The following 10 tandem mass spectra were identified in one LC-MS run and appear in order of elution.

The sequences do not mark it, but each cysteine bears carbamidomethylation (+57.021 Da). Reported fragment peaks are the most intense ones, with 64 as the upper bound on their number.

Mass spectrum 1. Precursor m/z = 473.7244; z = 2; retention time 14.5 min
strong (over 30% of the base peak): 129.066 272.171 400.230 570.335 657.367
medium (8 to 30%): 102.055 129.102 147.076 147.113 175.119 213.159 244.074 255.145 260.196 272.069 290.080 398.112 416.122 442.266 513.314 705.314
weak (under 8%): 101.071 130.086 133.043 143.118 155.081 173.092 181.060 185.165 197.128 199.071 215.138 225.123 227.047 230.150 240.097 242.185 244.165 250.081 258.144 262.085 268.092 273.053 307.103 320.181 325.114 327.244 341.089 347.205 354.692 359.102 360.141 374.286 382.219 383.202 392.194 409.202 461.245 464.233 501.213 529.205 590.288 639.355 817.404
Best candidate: ECSGIQPR, firm
Modified residues: only the fixed ones
Intensity explained: 53%
Protein match: Ribosomal protein/NADH dehydrogenase domain-containing protein (AXG93_2167s1050, A0A176W6M3)
Protein's organism: Marchantia polymorpha
Fragment matches: 175.119 y1, 272.171 y2, 400.230 y3, 513.314 y4, 570.335 y5, 657.367 y6, 817.404 y7, 409.202 y7++, 290.080 b2, 255.145 y2-NH3, 382.219 y3-H2O, 383.202 y3-NH3, 639.355 y6-H2O, 320.181 y6-H2O++, 272.069 b2-H2O, 359.102 b3-H2O, 416.122 b4-H2O, 529.205 b5-H2O, 102.055 a1, 262.085 a2, 258.144 internal SGI, 101.071 immonium Q, 133.043 immonium C(cam)

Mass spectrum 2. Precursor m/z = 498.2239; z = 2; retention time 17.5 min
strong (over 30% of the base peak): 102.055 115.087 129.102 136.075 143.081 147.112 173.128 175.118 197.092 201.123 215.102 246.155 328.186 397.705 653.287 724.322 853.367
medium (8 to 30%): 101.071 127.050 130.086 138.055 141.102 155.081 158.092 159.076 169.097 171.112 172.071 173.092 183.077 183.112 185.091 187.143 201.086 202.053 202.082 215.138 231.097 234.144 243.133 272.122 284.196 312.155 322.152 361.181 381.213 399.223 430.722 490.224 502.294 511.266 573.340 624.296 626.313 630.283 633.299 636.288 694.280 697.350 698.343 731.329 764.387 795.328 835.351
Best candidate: AAEAYEDAR, firm
Modified residues: none
Intensity explained: 32%
Protein match: Nucleoporin Nup133/Nup155-like N-terminal domain-containing protein (AXG93_4031s1120, A0A176WFD6)
Protein's organism: Marchantia polymorpha
Fragment matches: 175.118 y1, 246.155 y2, 361.181 y3, 490.224 y4, 653.287 y5, 724.322 y6, 853.367 y7, 143.081 b2, 272.122 b3, 158.092 y1-NH3, 835.351 y7-H2O, 115.087 a2, 102.055 immonium E, 136.075 immonium Y

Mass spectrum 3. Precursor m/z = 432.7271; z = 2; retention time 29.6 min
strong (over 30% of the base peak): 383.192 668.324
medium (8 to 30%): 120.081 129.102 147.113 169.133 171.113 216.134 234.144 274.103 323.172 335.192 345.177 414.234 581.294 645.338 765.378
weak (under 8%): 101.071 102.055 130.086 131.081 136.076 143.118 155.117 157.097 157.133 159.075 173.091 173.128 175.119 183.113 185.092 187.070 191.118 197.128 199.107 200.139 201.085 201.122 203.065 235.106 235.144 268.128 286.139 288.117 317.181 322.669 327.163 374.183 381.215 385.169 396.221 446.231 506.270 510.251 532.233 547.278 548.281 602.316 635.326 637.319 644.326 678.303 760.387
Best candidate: VPSAEFSK, firm
Modified residues: none
Intensity explained: 63%
Protein match: Peptidyl-prolyl cis-trans isomerase (AXG93_1502s1110, A0A176WEJ2)
Protein's organism: Marchantia polymorpha
Fragment matches: 147.113 y1, 234.144 y2, 381.215 y3, 510.251 y4, 581.294 y5, 668.324 y6, 765.378 y7, 383.192 y7++, 197.128 b2, 129.102 y1-H2O, 130.086 y1-NH3, 216.134 y2-H2O, 374.183 y7-H2O++, 169.133 a2, 131.081 internal SA-CO, 157.097 internal PS-CO, 159.075 internal SA, 173.091 internal AE-CO, 185.092 internal PS, 201.085 internal AE, 235.106 internal FS, 288.117 internal SAE, 385.169 internal PSAE, 102.055 immonium E, 120.081 immonium F

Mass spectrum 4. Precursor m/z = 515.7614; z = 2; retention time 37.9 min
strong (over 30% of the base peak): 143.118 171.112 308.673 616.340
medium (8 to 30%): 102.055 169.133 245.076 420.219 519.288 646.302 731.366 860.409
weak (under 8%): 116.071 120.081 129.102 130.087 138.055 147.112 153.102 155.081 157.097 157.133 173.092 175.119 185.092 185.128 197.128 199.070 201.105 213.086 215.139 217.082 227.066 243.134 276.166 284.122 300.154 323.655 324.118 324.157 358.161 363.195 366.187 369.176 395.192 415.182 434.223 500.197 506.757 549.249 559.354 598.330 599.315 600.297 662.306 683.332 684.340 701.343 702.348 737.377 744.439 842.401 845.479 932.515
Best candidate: GLEDPVGSTR, firm
Modified residues: none
Intensity explained: 83%
Fragment matches: 175.119 y1, 276.166 y2, 363.195 y3, 420.219 y4, 519.288 y5, 616.340 y6, 308.673 y6++, 731.366 y7, 366.187 y7++, 860.409 y8, 171.112 b2, 300.154 b3, 415.182 b4, 598.330 y6-H2O, 599.315 y6-NH3, 842.401 y8-H2O, 153.102 b2-H2O, 143.118 a2, 506.757 parent-H2O++, 129.102 internal VG-CO, 157.097 internal VG, 169.133 internal PV-CO, 185.092 internal DP-CO, 197.128 internal PV, 213.086 internal DP, 215.139 internal LE-CO, 217.082 internal ED-CO, 227.066 internal ED-H2O, 243.134 internal LE, 245.076 internal ED, 358.161 internal LED, 369.176 internal DPVG, 102.055 immonium E
Likely interfering peptide: KLDAGDTPVPDASEK, 3+, precursor 514.93. Ions: 147.112 y1, 434.223 y4, 549.249 y5, 600.297 b6, 646.302 y6, 701.343 b7

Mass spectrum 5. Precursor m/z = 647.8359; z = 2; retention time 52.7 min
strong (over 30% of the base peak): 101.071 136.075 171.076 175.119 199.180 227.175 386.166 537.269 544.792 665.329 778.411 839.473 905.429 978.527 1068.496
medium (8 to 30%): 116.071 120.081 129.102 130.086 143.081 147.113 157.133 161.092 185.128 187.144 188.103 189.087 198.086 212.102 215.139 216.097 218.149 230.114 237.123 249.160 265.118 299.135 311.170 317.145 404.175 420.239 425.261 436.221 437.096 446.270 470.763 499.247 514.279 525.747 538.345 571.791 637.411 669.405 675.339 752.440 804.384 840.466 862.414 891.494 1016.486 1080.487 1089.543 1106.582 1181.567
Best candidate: STQSILQTSMAK, firm
Modified residues: none
Intensity explained: 44%
Protein match: Uncharacterized protein (MARPO_0108s0009, A0A2R6WCT2)
Protein's organism: Marchantia polymorpha
Fragment matches: 147.113 y1, 218.149 y2, 436.221 y4, 537.269 y5, 665.329 y6, 778.411 y7, 891.494 y8, 978.527 y9, 1106.582 y10, 189.087 b2, 317.145 b3, 404.175 b4, 129.102 y1-H2O, 130.086 y1-NH3, 544.792 y10-H2O++, 171.076 b2-H2O, 299.135 b3-H2O, 386.166 b4-H2O, 499.247 b5-H2O, 161.092 a2, 101.071 immonium Q

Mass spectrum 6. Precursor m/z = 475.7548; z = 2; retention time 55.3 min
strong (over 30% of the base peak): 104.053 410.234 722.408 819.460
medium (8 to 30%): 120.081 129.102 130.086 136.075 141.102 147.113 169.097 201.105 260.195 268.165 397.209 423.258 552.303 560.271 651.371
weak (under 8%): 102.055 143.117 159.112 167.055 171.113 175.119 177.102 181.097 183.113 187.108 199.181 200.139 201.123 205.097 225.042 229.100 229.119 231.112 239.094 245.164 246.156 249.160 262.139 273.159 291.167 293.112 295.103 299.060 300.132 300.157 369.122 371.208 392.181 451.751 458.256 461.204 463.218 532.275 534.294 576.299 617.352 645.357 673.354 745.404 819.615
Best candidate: MPAVEYIK, firm
Modified residues: none
Intensity explained: 82%
Fragment matches: 147.113 y1, 260.195 y2, 423.258 y3, 552.303 y4, 651.371 y5, 722.408 y6, 819.460 y7, 410.234 y7++, 229.100 b2, 129.102 y1-H2O, 130.086 y1-NH3, 534.294 y4-H2O, 201.105 a2, 141.102 internal PA-CO, 143.117 internal AV-CO, 169.097 internal PA, 171.113 internal AV, 201.123 internal VE-CO, 229.119 internal VE, 268.165 internal PAV, 293.112 internal EY, 300.157 internal AVE, 392.181 internal VEY, 397.209 internal PAVE, 463.218 internal AVEY, 560.271 internal PAVEY, 673.354 internal PAVEYI, 102.055 immonium E, 104.053 immonium M, 136.075 immonium Y

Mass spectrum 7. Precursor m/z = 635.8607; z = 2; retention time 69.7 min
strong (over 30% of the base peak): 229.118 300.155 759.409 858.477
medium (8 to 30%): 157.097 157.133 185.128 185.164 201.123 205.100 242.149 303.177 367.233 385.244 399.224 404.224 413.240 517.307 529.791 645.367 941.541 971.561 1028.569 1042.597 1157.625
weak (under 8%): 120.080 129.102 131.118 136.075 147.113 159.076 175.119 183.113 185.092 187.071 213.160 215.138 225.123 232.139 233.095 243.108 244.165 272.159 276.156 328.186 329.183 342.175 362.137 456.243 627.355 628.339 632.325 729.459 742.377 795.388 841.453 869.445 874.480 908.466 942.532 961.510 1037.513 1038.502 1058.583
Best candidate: IDAIVNQITAGR, firm
Modified residues: none
Intensity explained: 76%
Fragment matches: 175.119 y1, 232.139 y2, 303.177 y3, 404.224 y4, 517.307 y5, 645.367 y6, 759.409 y7, 858.477 y8, 971.561 y9, 1042.597 y10, 1157.625 y11, 229.118 b2, 300.155 b3, 413.240 b4, 628.339 y6-NH3, 742.377 y7-NH3, 841.453 y8-NH3, 201.123 a2, 272.159 a3, 385.244 a4, 157.133 internal AI-CO, 159.076 internal DA-CO, 185.128 internal AI, 185.164 internal IV-CO, 187.071 internal DA, 213.160 internal IV, 215.138 internal IT, 242.149 internal QI, 243.108 internal NQ, 342.175 internal VNQ, 399.224 internal DAIV

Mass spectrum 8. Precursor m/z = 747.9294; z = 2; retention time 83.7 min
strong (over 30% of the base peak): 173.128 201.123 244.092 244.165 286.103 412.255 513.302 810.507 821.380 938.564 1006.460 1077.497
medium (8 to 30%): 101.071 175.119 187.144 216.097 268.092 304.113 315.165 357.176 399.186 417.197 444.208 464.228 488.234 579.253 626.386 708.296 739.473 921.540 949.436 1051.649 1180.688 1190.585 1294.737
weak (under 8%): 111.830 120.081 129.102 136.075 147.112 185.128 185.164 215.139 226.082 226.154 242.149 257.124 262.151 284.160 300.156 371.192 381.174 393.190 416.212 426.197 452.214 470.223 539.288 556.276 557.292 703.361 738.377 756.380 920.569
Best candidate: TVNELQALLTPAPK, firm
Modified residues: none
Intensity explained: 54%
Protein match: Peroxisomal membrane protein 11C (AXG93_411s1280, A0A176VH76)
Protein's organism: Marchantia polymorpha
Fragment matches: 147.112 y1, 244.165 y2, 412.255 y4, 513.302 y5, 626.386 y6, 739.473 y7, 810.507 y8, 938.564 y9, 1051.649 y10, 1180.688 y11, 1294.737 y12, 201.123 b2, 315.165 b3, 444.208 b4, 557.292 b5, 756.380 b7, 129.102 y1-H2O, 226.154 y2-H2O, 921.540 y9-NH3, 426.197 b4-H2O, 738.377 b7-H2O, 173.128 a2, 416.212 a4, 185.128 internal AL, 187.144 internal LT-CO, 215.139 internal LT, 216.097 internal NE-CO, 226.082 internal NE-H2O, 242.149 internal LQ, 244.092 internal NE, 357.176 internal NEL, 371.192 internal ELQ, 101.071 immonium Q

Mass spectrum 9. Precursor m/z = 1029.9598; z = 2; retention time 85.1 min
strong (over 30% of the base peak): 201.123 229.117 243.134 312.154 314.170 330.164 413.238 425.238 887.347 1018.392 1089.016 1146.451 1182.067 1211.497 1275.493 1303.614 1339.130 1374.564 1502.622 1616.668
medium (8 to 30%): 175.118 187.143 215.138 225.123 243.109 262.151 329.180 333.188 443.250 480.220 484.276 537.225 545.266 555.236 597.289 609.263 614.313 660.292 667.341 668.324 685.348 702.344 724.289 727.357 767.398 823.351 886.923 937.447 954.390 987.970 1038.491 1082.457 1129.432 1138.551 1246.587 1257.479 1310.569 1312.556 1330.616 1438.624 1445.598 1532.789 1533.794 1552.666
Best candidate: DITLNGAVEQMYDEM(+15.99)ASR, firm
Modified residues: oxidation on M15
Intensity explained: 62%
Fragment matches: 175.118 y1, 262.151 y2, 333.188 y3, 480.220 y4, 609.263 y5, 724.289 y6, 887.347 y7, 1018.392 y8, 1146.451 y9, 1275.493 y10, 1374.564 y11, 1445.598 y12, 1502.622 y13, 1616.668 y14, 229.117 b2, 330.164 b3, 443.250 b4, 614.313 b6, 685.348 b7, 545.266 y5-CH4SO, 660.292 y6-CH4SO, 823.351 y7-CH4SO, 954.390 y8-CH4SO, 1082.457 y9-CH4SO, 1129.432 y9-NH3, 1211.497 y10-CH4SO, 1257.479 y10-H2O, 1310.569 y11-CH4SO, 1438.624 y13-CH4SO, 1552.666 y14-CH4SO, 312.154 b3-H2O, 425.238 b4-H2O, 597.289 b6-NH3, 667.341 b7-H2O, 668.324 b7-NH3, 767.398 b8-NH3, 201.123 a2, 187.143 internal IT-CO, 215.138 internal IT, 243.109 internal NGA, 329.180 internal TLN

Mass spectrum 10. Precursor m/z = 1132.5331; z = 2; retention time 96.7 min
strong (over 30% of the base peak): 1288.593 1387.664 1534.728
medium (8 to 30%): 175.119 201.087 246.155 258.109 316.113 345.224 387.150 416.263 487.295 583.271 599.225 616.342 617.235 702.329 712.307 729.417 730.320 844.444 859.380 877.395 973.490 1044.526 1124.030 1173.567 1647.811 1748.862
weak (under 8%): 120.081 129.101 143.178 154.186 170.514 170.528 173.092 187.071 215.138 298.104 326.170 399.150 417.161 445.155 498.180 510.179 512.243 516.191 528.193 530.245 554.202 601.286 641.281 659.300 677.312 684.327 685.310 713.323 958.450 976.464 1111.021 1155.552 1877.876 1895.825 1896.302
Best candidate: AEGEETLFVDEAEDLEAAVAR, firm
Modified residues: none
Intensity explained: 85%
Fragment matches: 175.119 y1, 246.155 y2, 345.224 y3, 416.263 y4, 487.295 y5, 616.342 y6, 729.417 y7, 844.444 y8, 973.490 y9, 1044.526 y10, 1173.567 y11, 1288.593 y12, 1387.664 y13, 1534.728 y14, 1647.811 y15, 1748.862 y16, 1877.876 y17, 201.087 b2, 258.109 b3, 387.150 b4, 516.191 b5, 617.235 b6, 730.320 b7, 877.395 b8, 976.464 b9, 1155.552 y11-H2O, 498.180 b5-H2O, 599.225 b6-H2O, 712.307 b7-H2O, 859.380 b8-H2O, 958.450 b9-H2O, 173.092 a2, 702.329 a7, 1124.030 parent-NH3++, 187.071 internal EG, 215.138 internal TL, 298.104 internal EGE-H2O, 316.113 internal EGE, 417.161 internal GEET, 445.155 internal EGEE, 120.081 immonium F

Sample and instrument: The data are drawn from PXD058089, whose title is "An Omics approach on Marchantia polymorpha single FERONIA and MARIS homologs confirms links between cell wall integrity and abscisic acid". Sample: Marchantia polymorpha. Sample details: run type: fraction series; material: thallus with rhizoids; pooled conditions: Tak-1, Tak-2, Mpfer-1, Mpmri-1; extract: strong cation exchange fractionation; fraction: SCX fraction 5. Proteolysis was carried out with trypsin. The spectra come from Q Exactive Plus, and fragmentation was by HCD.